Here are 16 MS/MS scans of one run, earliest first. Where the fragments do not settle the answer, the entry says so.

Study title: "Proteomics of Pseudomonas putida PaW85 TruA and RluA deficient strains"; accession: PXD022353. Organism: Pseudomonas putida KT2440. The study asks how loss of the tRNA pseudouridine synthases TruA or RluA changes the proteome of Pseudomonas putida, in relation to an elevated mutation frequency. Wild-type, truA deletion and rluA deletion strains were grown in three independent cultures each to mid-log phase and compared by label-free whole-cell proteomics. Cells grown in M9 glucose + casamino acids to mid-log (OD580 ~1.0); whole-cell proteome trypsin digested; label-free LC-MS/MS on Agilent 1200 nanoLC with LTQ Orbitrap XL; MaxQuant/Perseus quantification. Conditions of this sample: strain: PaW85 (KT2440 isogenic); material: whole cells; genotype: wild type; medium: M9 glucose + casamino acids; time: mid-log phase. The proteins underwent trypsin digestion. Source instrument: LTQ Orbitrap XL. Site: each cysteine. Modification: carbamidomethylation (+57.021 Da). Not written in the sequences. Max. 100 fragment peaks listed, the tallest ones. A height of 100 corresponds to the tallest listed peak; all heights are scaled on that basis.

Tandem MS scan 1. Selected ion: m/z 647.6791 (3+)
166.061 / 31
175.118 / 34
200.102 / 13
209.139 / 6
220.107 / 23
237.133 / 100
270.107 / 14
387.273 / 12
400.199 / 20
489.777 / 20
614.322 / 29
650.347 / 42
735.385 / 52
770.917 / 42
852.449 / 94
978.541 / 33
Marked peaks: y1 +R (175.118) | y8 (978.541) | y8^2 (489.777) | y11^2 +PSH (650.347) | y14^2 +AGL (770.917) | y15^2 +Y (852.449) | y16^3 +H (614.322) | b2 +VH (237.133) | b3 +Y (400.199) | a2 (209.139)
Peptide matches:
* VHYAGLPSHPQHELAKR as its M+1 isotope (prob. 0.90)
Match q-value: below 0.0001
From protein: O-succinylhomoserine sulfhydrylase (metZ, Q88LD4)
Neutral mass: 1940.015 Da (M+1 peak)
Order not fixed by the main ion series: A4-L6, P7-H9, P10-K16

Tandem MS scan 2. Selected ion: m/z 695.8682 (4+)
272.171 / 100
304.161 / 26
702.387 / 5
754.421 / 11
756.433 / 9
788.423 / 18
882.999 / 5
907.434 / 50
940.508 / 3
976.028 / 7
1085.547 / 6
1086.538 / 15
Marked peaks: y7 (756.433) | y13^2 (754.421) | y16^2 +GTV (882.999) | y17^2 +D (940.508) | y18^2 +A (976.028) | y22^3 (788.423)
Peptide matches:
* APTFPESVADGTVATWHKKPGEAVKR as its M+1 isotope (prob. 0.60)
* something unlisted (prob. 0.40)
Neutral mass: 2779.444 Da (M+1 peak)

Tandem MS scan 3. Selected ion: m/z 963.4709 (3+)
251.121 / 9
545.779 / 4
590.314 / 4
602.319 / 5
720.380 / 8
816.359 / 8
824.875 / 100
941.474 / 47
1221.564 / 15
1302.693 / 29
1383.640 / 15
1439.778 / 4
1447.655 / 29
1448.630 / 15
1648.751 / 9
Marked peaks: y13 (1447.655) | b8^2 (545.779) | b9^2 +L (602.319) | b10 +V (1302.693) | b11 +H (1439.778) | b11^2 (720.380) | y13-CH4SO (1383.640) | precursor-CH4SO^3 (941.474)
Peptide matches:
* MRHYEIIFLVHPDQSEQVGGM[Oxidation]VER as its M+2 isotope (prob. 0.50)
* MRHYEIIFLVHPDQSEQ[Deamidated]VGGM[Oxidation]VER as its M+1 isotope (prob. 0.05)
* MRHYEIIFLVHPDQ[Deamidated]SEQVGGM[Oxidation]VER as its M+1 isotope (prob. 0.05)
* something unlisted (prob. 0.40)
The 1 Da shift has two readings: isotope or deamidation.
Neutral mass: 2887.391 Da (M+2 peak)

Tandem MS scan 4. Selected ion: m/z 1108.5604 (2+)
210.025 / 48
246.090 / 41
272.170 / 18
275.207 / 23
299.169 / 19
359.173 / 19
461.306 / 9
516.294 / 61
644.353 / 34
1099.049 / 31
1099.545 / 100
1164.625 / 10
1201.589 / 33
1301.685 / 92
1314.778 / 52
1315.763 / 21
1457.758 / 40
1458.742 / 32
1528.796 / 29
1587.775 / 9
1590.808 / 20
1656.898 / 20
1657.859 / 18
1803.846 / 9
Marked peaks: y2 +KK (275.207) | y4 +SV (461.306) | y10 (1164.625) | y11 +H (1301.685) | y13 +GV (1457.758) | y14 +A (1528.796) | b2 +NM (246.090) | b3 +I (359.173) | precursor-H2O^2 (1099.049) | precursor-NH3^2 (1099.545) | AAGV internal (299.169)
Peptide matches:
* NMIEAGAAGVHFEDQLASVKK as its M+1 isotope (prob. 0.90)
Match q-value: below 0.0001
From protein: Isocitrate lyase (aceA, Q88FI0)
Neutral mass: 2215.106 Da (M+1 peak)
Order not fixed by the main ion series: N1-M2, E4-A7, G9-V10, F12-A17, S18-V19

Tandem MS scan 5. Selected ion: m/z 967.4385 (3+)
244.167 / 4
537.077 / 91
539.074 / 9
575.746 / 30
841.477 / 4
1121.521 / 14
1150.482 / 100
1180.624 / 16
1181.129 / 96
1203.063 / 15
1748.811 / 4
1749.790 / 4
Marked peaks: y10 (1150.482) | y10^2 (575.746) | y20^2 (1121.521) | y21^2 +Y (1203.063) | b16 (1748.811)
Peptide matches:
* YGSDAYTEGFRVTTTVPSDMQEMANK as its M+2 isotope (prob. 0.60)
* something unlisted (prob. 0.40)
Neutral mass: 2899.294 Da (M+2 peak)

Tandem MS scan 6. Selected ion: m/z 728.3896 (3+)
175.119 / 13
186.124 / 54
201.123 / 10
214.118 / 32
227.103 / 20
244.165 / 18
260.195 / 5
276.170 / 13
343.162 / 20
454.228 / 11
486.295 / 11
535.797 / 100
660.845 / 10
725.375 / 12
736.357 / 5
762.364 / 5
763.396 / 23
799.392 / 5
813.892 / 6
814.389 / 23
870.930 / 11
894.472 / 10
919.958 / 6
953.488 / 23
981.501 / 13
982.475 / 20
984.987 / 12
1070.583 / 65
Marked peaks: none made
Peptide matches: unidentified
Neutral mass: 2182.147 Da

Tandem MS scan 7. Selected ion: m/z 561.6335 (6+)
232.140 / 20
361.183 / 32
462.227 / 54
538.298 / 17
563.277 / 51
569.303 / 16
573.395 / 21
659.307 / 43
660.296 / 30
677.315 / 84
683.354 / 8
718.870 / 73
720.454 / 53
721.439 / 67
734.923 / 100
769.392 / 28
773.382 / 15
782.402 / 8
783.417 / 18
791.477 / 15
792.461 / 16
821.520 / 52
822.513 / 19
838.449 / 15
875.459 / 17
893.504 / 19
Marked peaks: y2 +GR (232.140) | y3 +E (361.183) | y4 +T (462.227) | y5 +T (563.277) | y6 +N (677.315) | y18^3 (683.354) | b15^2 (838.449) | b21^3 (783.417) | y6-H2O (659.307) | y6-NH3 (660.296) | y7-NH3 (773.382) | b16-H2O^2 (893.504)
Peptide matches:
* VNKVTEGRPHVVDMIKNDEVSLIINTTEGR as its M+1 isotope (prob. 0.80)
* VNKVTEGRPHVVDMIKN[Deamidated]DEVSLIINTTEGR (prob. 0.05)
* something unlisted (prob. 0.15)
The 1 Da shift has two readings: isotope or deamidation.
From protein: Carbamoyl phosphate synthase large chain (carB, Q88DU6)
Neutral mass: 3363.757 Da (M+1 peak)

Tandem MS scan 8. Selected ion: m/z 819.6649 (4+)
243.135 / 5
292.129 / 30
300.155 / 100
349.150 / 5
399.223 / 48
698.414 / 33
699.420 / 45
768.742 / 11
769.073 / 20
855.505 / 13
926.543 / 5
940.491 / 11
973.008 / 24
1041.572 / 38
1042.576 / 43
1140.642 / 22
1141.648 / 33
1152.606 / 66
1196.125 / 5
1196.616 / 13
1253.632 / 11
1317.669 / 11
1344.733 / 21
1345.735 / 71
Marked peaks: y17^2 (973.008) | y20^2 +PYV (1152.606) | y20^3 (768.742) | y21^2 +S (1196.125) | y22^2 +D (1253.632) | y24^2 +GA (1317.669) | b3 +DAL (300.155) | b4 +V (399.223) | IE internal (243.135) | y20^3 13C (769.073) | y21^2 13C (1196.616)
Peptide matches:
* DALVIEGADSPYVNFLVARPDNKDSEAIQK as its M+1 isotope (prob. 0.40)
* something unlisted (prob. 0.60)
Neutral mass: 3274.630 Da (M+1 peak)

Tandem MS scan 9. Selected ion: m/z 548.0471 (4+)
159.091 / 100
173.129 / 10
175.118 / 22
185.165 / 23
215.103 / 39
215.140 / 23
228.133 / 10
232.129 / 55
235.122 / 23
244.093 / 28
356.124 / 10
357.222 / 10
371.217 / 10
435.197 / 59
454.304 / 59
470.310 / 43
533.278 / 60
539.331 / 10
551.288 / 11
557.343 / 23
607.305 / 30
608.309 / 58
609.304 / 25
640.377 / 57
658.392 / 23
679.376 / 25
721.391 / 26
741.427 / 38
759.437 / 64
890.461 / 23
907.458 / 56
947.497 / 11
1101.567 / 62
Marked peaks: y2 +NV (232.129) | b3 +RVT (357.222) | b4 +L (470.310) | b5 +S (557.343) | b6 +T (658.392) | b7 +T (759.437) | b8 +M (890.461) | b9 +G (947.497) | b11 +PG (1101.567) | b11^2 (551.288) | y2-NH3 (215.103) | b5-H2O (539.331) | b6-H2O (640.377) | b7-H2O (741.427) | b7-H2O^2 (371.217) | TL internal (215.140) | LN internal (228.133) | DQ internal (244.093)
Peptide matches:
* RVTLSTTMGPGLVIDQSSLNV as its M+1 isotope (prob. 0.90)
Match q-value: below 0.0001
From protein: Large ribosomal subunit protein uL1 (rplA, Q88QP4)
Neutral mass: 2188.159 Da (M+1 peak)
Order not fixed by the main ion series: R1-T3, P10-G11, L12-L19, N20-V21

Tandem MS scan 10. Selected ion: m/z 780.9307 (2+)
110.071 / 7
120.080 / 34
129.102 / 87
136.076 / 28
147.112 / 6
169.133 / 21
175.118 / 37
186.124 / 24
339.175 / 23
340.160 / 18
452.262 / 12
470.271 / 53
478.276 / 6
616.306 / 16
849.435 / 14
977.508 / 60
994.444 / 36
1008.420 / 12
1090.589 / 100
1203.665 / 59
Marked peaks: y1 +R (175.118) | y4 +GVF (478.276) | y7 +ELE (849.435) | y8 +Q (977.508) | y9 +I (1090.589) | y10 +I (1203.665) | b5 (470.271) | b4-H2O (339.175) | b4-NH3 (340.160) | b5-H2O (452.262) | GK internal (186.124) | F immonium (120.080)
Peptide matches:
* GNGKIIQELEGVFR as its M+1 isotope (prob. 0.90)
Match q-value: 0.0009
From protein: Pyruvate dehydrogenase E1 component (aceE, Q88QZ5)
Neutral mass: 1559.847 Da (M+1 peak)
Order not fixed by the main ion series: G1-K4, E8-E10, G11-F13

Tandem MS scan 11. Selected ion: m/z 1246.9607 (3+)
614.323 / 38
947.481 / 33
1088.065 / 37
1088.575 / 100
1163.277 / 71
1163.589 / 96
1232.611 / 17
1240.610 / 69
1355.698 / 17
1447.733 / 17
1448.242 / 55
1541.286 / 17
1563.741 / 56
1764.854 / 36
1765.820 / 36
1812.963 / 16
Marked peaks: y5 (614.323) | y8 +YGL (947.481) | y11 +DAV (1232.611) | y16 (1812.963) | y20^2 (1088.065) | y26^2 (1447.733) | precursor-H2O^3 (1240.610) | y20^2 13C (1088.575) | y26^2 13C (1448.242)
Peptide matches:
* LQDATEWGKWYGQPHGAPELLKDAVYGLPEVNR as its M+1 isotope (prob. 0.55)
* something unlisted (prob. 0.45)
Neutral mass: 3737.860 Da (M+1 peak)

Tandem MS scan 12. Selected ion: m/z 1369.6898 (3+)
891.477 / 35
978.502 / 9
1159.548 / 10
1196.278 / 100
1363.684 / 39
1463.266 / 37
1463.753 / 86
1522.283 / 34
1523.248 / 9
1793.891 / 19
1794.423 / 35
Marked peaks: y8 (891.477) | y9 +S (978.502) | y26^2 (1463.266) | y32^2 (1793.891) | precursor-NH3^3 (1363.684)
Peptide matches:
* GFLSDPYGSEKPLFTITAQNADQYKDKLSPGQLAMFK as its M+1 isotope (prob. 0.50)
* GFLSDPYGSEKPLFTITAQN[Deamidated]ADQYKDKLSPGQLAMFK (prob. 0.05)
* something unlisted (prob. 0.45)
The 1 Da shift has two readings: isotope or deamidation.
Neutral mass: 4106.048 Da (M+1 peak)

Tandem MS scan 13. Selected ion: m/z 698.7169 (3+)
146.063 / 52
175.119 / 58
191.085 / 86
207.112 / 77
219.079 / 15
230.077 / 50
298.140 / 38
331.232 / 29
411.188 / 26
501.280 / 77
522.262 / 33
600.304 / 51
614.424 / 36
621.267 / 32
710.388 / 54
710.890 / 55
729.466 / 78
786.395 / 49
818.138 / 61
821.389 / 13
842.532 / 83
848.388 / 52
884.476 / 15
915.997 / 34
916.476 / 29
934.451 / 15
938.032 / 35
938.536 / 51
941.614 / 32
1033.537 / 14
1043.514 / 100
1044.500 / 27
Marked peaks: y3 +IAK (331.232) | y6 +GLI (614.424) | y8 +ID (842.532) | y9 +V (941.614) | y18^2 (938.032) | b2 +MS (219.079) | a2 (191.085) | PAE internal (298.140) | y18^2 13C (938.536)
Peptide matches:
* MSPAELHADSIVIDGLIIAK as its M+1 isotope (prob. 0.90)
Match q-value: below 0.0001
From protein: Dipeptidase (PP_0308, Q88R26)
Neutral mass: 2093.129 Da (M+1 peak)
Order not fixed by the main ion series: M1-S2, P3-I11, I13-D14, G15-I17, I18-K20

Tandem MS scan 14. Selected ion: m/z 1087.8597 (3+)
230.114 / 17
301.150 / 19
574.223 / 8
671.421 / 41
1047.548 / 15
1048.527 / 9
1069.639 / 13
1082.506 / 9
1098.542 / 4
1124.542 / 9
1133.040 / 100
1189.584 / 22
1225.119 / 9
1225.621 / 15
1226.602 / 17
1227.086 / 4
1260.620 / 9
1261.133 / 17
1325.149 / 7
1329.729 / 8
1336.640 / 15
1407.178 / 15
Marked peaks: y10 (1047.548) | y22^2 (1133.040) | y23^2 +L (1189.584) | y24^2 +A (1225.119) | y25^2 +A (1260.620) | y26^2 +E (1325.149) | b2 +TQ (230.114) | b3 +A (301.150) | y22-NH3^2 (1124.542) | y24^2 13C (1225.621) | y25^2 13C (1261.133)
Peptide matches:
* TQAFYEAALPYGEMAAQALADHHVANGGISR as its M+2 isotope (prob. 0.90)
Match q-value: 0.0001
From protein: phosphoglycolate phosphatase (PP_1789, Q88LY7)
Neutral mass: 3260.557 Da (M+2 peak)
Order not fixed by the main ion series: T1-Q2, F4-Y5, P10-D21, H22-R31

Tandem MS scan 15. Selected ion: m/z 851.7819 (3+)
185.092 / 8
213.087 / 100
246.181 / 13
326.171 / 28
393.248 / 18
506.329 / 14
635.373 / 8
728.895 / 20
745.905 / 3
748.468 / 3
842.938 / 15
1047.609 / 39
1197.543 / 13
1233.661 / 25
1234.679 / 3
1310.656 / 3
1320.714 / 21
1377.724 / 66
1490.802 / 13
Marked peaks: y2 +VK (246.181) | y3 +F (393.248) | y4 +L (506.329) | y5 +E (635.373) | y6 +I (748.468) | y9 +GEI (1047.609) | y11 +GE (1233.661) | y12 +S (1320.714) | y13 +G (1377.724) | y14 +I (1490.802) | y14^2 (745.905) | y16-H2O^2 (842.938) | PD-CO internal (185.092) | PD internal (213.087) | PDI internal (326.171)
Peptide matches:
* MSELIRVPDIGSGEGEIIELFVK + a sodium ion in place of a proton (+21.982 Da) (site open) (prob. 0.40)
* something unlisted (prob. 0.60)
Neutral mass: 2552.324 Da

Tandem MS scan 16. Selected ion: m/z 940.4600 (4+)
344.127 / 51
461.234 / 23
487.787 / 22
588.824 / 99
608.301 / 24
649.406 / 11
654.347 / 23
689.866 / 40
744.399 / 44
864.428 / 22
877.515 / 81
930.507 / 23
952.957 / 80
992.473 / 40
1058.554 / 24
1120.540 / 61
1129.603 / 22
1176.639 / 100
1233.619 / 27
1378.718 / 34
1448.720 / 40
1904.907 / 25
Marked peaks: y4 (461.234) | y5 +F (608.301) | y7 +QQ (864.428) | y8 +Q (992.473) | y9 +Q (1120.540) | y10 +L (1233.619) | y12 +SQ (1448.720) | y16 (1904.907) | y16^2 (952.957) | b6 (649.406) | b8 +VE (877.515) | b9^2 +P (487.787) | b11 +MA (1176.639) | b11^2 (588.824) | b12^2 +M (654.347) | b13 +A (1378.718) | b13^2 (689.866) | PMD internal (344.127)
Peptide matches:
* VSLVHIVEPMAMAFGGDVPMDLSQLQQQQFDQAK as its M+1 isotope (prob. 0.90)
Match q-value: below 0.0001
From protein: Universal stress protein (PP_2132, Q88L05)
Neutral mass: 3757.811 Da (M+1 peak)
Order not fixed by the main ion series: V1-I6, V7-E8, M10-A11, F14-V18, P19-L22, S23-Q24, D31-K34